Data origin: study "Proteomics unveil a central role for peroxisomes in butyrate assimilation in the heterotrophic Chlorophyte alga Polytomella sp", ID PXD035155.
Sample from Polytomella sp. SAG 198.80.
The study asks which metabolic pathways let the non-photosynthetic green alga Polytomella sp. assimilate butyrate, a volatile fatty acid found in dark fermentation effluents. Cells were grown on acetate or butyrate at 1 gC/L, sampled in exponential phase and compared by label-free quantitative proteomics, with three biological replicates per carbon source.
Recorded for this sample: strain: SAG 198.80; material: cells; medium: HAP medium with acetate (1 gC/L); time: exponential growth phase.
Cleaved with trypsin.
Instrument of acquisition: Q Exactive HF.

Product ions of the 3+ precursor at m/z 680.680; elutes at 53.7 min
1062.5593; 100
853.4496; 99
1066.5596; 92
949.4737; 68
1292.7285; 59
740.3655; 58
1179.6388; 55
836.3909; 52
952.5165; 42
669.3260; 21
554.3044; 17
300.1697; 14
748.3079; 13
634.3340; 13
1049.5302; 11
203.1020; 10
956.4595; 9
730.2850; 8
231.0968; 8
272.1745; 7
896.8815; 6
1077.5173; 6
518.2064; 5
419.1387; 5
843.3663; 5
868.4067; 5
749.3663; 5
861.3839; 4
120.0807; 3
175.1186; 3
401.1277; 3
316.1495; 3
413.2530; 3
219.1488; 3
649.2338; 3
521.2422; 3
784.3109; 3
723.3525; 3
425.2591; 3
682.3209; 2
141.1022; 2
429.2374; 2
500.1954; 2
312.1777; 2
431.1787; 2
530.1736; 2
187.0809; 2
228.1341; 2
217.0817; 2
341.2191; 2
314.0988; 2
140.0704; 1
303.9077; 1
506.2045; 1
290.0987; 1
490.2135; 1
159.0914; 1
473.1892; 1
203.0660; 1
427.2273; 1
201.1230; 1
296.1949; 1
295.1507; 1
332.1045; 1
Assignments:
853.4496,y7
1066.5596,y9
1292.7285,y11
740.3655,y6
1179.6388,y10
952.5165,y8
669.3260,y5
554.3044,y4
748.3079,b7
1049.5302,y9-NH3
203.1020,a2
956.4595,b9-H2O
730.2850,b7-H2O
231.0968,b2
419.1387,internal ESDS
843.3663,b8-H2O
861.3839,b8
175.1186,y1
316.1495,internal SEV
649.2338,b6
723.3525,y6-NH3
425.2591,y3
312.1777,y2
431.1787,internal DSEV
228.1341,internal LN
217.0817,internal ES
341.2191,internal LLN
290.0987,internal SDS
203.0660,internal SD
427.2273,y7++
295.1507,y2-NH3
ID: TESDSEVLLNVLADEIHR (99%)
Modified residues: none
Chemical formula: C86H142N24O33
Bond coverage: 13 of 17
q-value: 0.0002
Source protein: amidophosphoribosyltransferase (PPAR00522_LOCUS5685, A0A7S0UV96)
Residues: 212-229
Observed mass: 2039.018 Da
Probable second peptide in the scan: IWLLSDLSC[Carbamidomethyl]VR (2+, m/z 681.37): b2 300.1697, b3 413.2530, y5 634.3340, y7 836.3909, y8 949.4737, y9 1062.5593